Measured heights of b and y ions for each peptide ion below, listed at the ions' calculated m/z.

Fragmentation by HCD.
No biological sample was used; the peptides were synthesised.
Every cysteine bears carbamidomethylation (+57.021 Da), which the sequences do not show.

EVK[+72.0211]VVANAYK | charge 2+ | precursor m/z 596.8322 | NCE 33
147.113 | 0.309 "y1"
229.118 | 0.086 "b2"
310.176 | 0.274 "y2"
381.213 | 0.189 "y3"
429.234 | 0.170 "b3"
482.777 | 0.083 "y8++"
495.256 | 0.181 "y4"
528.303 | 0.051 "b4"
566.293 | 0.527 "y5"
627.371 | 0.023 "b5"
665.362 | 1.000 "y6"
764.430 | 0.853 "y7"
964.546 | 0.379 "y8"

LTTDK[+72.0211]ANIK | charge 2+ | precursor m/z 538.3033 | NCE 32
147.113 | 0.261 "y1"
215.139 | 0.450 "b2"
260.197 | 0.058 "y2"
316.187 | 0.003 "b3"
323.200 | 0.015 "y5++"
374.240 | 0.162 "y3"
380.714 | 0.037 "y6++"
431.237 | 0.208 "y7++"
445.277 | 0.242 "y4"
481.761 | 0.071 "y8++"
631.330 | 0.008 "b5"
645.393 | 0.313 "y5"
702.367 | 0.013 "b6"
760.420 | 0.364 "y6"
816.410 | 0.036 "b7"
861.468 | 1.000 "y7"
929.494 | 0.006 "b8"
962.515 | 0.395 "y8"

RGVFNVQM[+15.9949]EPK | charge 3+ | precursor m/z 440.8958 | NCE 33
147.113 | 0.103 "y1"
157.103 | 0.029 "b3++"
187.108 | 0.006 "y3++"
214.130 | 0.047 "b2"
230.637 | 0.009 "b4++"
244.166 | 0.620 "y2"
287.658 | 0.010 "b5++"
313.198 | 0.730 "b3"
324.655 | 0.006 "y5++"
337.193 | 0.077 "b6++"
373.208 | 0.038 "y3"
374.189 | 0.010 "y6++"
460.267 | 0.625 "b4"
520.244 | 0.250 "y4"
574.310 | 1.000 "b5"
648.302 | 0.162 "y5"
673.378 | 0.158 "b6"
747.371 | 0.069 "y6"
801.437 | 0.016 "b7"
861.413 | 0.008 "y7"

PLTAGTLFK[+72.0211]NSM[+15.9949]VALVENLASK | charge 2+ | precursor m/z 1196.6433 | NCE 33
147.113 | 0.708 "y1"
211.144 | 0.740 "b2"
305.182 | 0.707 "y3"
312.192 | 0.615 "b3"
383.229 | 1.000 "b4"
418.266 | 0.415 "y4"
532.309 | 0.757 "y5"
661.352 | 0.846 "y6"
760.420 | 0.643 "y7"
801.451 | 0.369 "b8"
944.541 | 0.508 "y9"
1277.677 | 0.536 "y12"
1391.720 | 0.667 "y13"
1738.904 | 0.611 "y15"

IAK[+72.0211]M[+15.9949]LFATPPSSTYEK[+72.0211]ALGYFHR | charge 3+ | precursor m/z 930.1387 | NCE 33
175.119 | 0.185 "y1"
185.128 | 0.040 "b2"
312.178 | 0.092 "y2"
385.245 | 0.281 "b3"
459.246 | 0.091 "y3"
532.280 | 0.136 "b4"
532.288 | 0.136 "y8++"
622.310 | 0.057 "y4"
645.364 | 0.040 "b5"
679.331 | 0.379 "y5"
792.415 | 0.214 "y6"
863.452 | 0.272 "y7"
912.949 | 1.000 "y15++"
963.473 | 0.044 "y16++"
1063.568 | 0.203 "y8"
1192.611 | 0.178 "y9"
1355.674 | 0.137 "y10"
1456.722 | 0.106 "y11"
1543.754 | 0.078 "y12"
1630.786 | 0.070 "y13"
1727.839 | 0.157 "y14"
1824.891 | 0.098 "y15"

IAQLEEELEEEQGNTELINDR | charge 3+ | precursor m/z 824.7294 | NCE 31
175.119 | 1.000 "y1"
185.128 | 0.535 "b2"
290.146 | 0.673 "y2"
313.187 | 0.761 "b3"
380.203 | 0.012 "y6++"
404.189 | 0.854 "y3"
426.271 | 0.243 "b4"
517.273 | 0.810 "y4"
555.314 | 0.162 "b5"
580.289 | 0.076 "y10++"
630.357 | 0.471 "y5"
759.400 | 0.507 "y6"
773.853 | 0.094 "y13++"
813.399 | 0.495 "b7"
860.447 | 0.443 "y7"
894.916 | 0.034 "y15++"
926.483 | 0.276 "b8"
974.490 | 0.120 "y8"
1031.512 | 0.508 "y9"
1055.526 | 0.128 "b9"
1159.570 | 0.140 "y10"
1184.568 | 0.029 "b10"
1288.613 | 0.159 "y11"
1313.611 | 0.073 "b11"
1417.655 | 0.019 "y12"

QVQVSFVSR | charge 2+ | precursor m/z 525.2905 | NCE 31
228.134 | 0.258 "b2"
254.648 | 0.012 "y4++"
262.151 | 0.196 "y2"
347.698 | 0.008 "y6++"
356.193 | 0.136 "b3"
361.219 | 0.248 "y3"
411.727 | 0.007 "y7++"
508.288 | 0.384 "y4"
542.293 | 0.044 "b5"
595.320 | 1.000 "y5"
694.388 | 0.570 "y6"
788.430 | 0.007 "b7"
822.447 | 0.687 "y7"
921.515 | 0.024 "y8"

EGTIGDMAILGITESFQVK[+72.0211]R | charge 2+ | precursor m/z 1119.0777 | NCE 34
175.119 | 0.268 "y1"
187.071 | 0.102 "b2"
288.119 | 0.101 "b3"
375.235 | 0.162 "y2"
836.462 | 0.199 "y6"
965.505 | 0.081 "y7"
1066.553 | 0.518 "y8"
1179.637 | 0.127 "y9"
1236.658 | 1.000 "y10"
1349.742 | 0.740 "y11"
1462.826 | 0.393 "y12"
1533.864 | 0.221 "y13"
1664.904 | 0.090 "y14"
1836.952 | 0.086 "y16"

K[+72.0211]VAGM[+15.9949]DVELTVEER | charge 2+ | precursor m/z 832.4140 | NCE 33
175.119 | 0.202 "y1"
300.192 | 0.555 "b2"
304.162 | 0.277 "y2"
371.229 | 0.376 "b3"
428.250 | 0.064 "b4"
433.204 | 0.239 "y3"
532.273 | 0.189 "y4"
575.286 | 0.034 "b5"
633.320 | 0.401 "y5"
690.313 | 0.053 "b6"
746.404 | 0.407 "y6"
789.381 | 0.228 "b7"
875.447 | 0.731 "y7"
918.424 | 0.013 "b8"
974.515 | 0.452 "y8"
1089.542 | 0.611 "y9"
1236.578 | 0.094 "y10"
1293.599 | 0.382 "y11"
1364.636 | 1.000 "y12"
1463.705 | 0.104 "y13"

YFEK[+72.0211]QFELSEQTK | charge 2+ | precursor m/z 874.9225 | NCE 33
147.113 | 0.185 "y1"
248.160 | 0.254 "y2"
311.139 | 0.712 "b2"
376.219 | 0.240 "y3"
440.182 | 0.255 "b3"
505.262 | 0.225 "y4"
592.294 | 0.820 "y5"
640.298 | 0.166 "b4"
705.378 | 0.568 "y6"
834.420 | 0.512 "y7"
981.489 | 1.000 "y8"
1109.547 | 0.539 "y9"
1309.663 | 0.351 "y10"
1438.706 | 0.337 "y11"